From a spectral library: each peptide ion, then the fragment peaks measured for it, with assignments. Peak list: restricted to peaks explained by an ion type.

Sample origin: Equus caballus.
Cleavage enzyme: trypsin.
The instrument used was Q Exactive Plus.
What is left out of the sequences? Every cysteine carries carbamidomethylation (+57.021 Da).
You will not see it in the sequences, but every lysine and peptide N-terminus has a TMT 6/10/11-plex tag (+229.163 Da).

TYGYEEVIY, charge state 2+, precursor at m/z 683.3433
102.055|31 imm(E)
136.075|45 imm(Y)
182.080|7 y1
230.170|100 tag ion
331.215|8 b1
494.276|6 b2
551.298|16 b3
674.336|5 p-H2O++
686.369|6 a4
714.361|22 b4
843.406|29 b5
972.446|57 b6
1043.518|7 a7
1071.508|15 b7
Confidence: almost certain